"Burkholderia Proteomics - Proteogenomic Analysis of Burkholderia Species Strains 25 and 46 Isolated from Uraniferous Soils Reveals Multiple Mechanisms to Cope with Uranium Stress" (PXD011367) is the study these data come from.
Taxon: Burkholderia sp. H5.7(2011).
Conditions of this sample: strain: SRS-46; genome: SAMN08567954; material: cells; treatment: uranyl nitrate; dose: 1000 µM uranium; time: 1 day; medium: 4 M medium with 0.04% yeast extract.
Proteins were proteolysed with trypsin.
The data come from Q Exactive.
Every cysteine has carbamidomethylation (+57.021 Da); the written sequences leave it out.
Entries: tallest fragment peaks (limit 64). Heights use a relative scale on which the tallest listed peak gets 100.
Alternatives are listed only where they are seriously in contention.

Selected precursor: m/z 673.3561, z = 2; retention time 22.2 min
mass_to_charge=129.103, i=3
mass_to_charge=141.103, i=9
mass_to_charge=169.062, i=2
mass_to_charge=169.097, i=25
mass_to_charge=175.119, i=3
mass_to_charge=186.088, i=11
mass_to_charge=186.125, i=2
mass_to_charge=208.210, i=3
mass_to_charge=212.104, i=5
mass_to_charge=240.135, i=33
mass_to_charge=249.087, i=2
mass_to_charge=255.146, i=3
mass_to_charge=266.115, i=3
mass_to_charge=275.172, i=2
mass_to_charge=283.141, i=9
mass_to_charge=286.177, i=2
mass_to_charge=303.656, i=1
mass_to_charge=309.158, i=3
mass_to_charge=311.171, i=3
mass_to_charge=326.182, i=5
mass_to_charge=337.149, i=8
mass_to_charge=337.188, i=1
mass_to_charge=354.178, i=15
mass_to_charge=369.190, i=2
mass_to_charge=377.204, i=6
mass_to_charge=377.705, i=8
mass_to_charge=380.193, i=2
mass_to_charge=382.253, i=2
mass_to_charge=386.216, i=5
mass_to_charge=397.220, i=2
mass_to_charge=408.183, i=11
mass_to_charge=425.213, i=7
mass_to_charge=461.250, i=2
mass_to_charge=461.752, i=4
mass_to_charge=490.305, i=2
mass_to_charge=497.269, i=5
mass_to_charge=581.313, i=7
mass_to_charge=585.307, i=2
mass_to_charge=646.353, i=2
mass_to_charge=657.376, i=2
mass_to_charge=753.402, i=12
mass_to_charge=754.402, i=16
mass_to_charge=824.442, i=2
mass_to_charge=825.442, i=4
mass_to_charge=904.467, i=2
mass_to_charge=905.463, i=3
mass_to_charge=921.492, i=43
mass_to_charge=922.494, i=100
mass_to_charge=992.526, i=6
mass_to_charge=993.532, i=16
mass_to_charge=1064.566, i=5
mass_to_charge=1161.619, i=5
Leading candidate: ANPAAPAPAAQPNR
Certainty: 99%
Mods: none
Elemental formula: C57H92N20O18
Error: +5.8 ppm
Explained intensity: 42%
Measured neutral mass: 1344.698 Da
Order not shown by the fragments: A1-N2, P8-A9, A10-Q11, P12-N13
Annotation:
mass_to_charge=129.103, i=3, annotation=n/a
mass_to_charge=141.103, i=9, annotation=n/a
mass_to_charge=169.062, i=2, annotation=b2-NH3
mass_to_charge=169.097, i=25, annotation=n/a
mass_to_charge=175.119, i=3, annotation=y1
mass_to_charge=186.088, i=11, annotation=b2
mass_to_charge=186.125, i=2, annotation=n/a
mass_to_charge=208.210, i=3, annotation=n/a
mass_to_charge=212.104, i=5, annotation=n/a
mass_to_charge=240.135, i=33, annotation=int(PAA)
mass_to_charge=249.087, i=2, annotation=n/a
mass_to_charge=255.146, i=3, annotation=a3
mass_to_charge=266.115, i=3, annotation=b3-NH3
mass_to_charge=275.172, i=2, annotation=n/a
mass_to_charge=283.141, i=9, annotation=b3
mass_to_charge=286.177, i=2, annotation=n/a
mass_to_charge=303.656, i=1, annotation=n/a
mass_to_charge=309.158, i=3, annotation=n/a
mass_to_charge=311.171, i=3, annotation=int(AAPA)
mass_to_charge=326.182, i=5, annotation=a4
mass_to_charge=337.149, i=8, annotation=b4-NH3
mass_to_charge=337.188, i=1, annotation=int(PAAP)
mass_to_charge=354.178, i=15, annotation=b4
mass_to_charge=369.190, i=2, annotation=y3-NH3
mass_to_charge=377.204, i=6, annotation=y7^2+
mass_to_charge=377.705, i=8, annotation=n/a
mass_to_charge=380.193, i=2, annotation=n/a
mass_to_charge=382.253, i=2, annotation=n/a
mass_to_charge=386.216, i=5, annotation=y3
mass_to_charge=397.220, i=2, annotation=a5
mass_to_charge=408.183, i=11, annotation=n/a
mass_to_charge=425.213, i=7, annotation=b5
mass_to_charge=461.250, i=2, annotation=y9^2+
mass_to_charge=461.752, i=4, annotation=n/a
mass_to_charge=490.305, i=2, annotation=n/a
mass_to_charge=497.269, i=5, annotation=n/a
mass_to_charge=581.313, i=7, annotation=n/a
mass_to_charge=585.307, i=2, annotation=y5
mass_to_charge=646.353, i=2, annotation=n/a
mass_to_charge=657.376, i=2, annotation=n/a
mass_to_charge=753.402, i=12, annotation=y7
mass_to_charge=754.402, i=16, annotation=n/a
mass_to_charge=824.442, i=2, annotation=y8
mass_to_charge=825.442, i=4, annotation=n/a
mass_to_charge=904.467, i=2, annotation=y9-NH3
mass_to_charge=905.463, i=3, annotation=n/a
mass_to_charge=921.492, i=43, annotation=y9
mass_to_charge=922.494, i=100, annotation=n/a
mass_to_charge=992.526, i=6, annotation=y10
mass_to_charge=993.532, i=16, annotation=n/a
mass_to_charge=1064.566, i=5, annotation=n/a
mass_to_charge=1161.619, i=5, annotation=n/a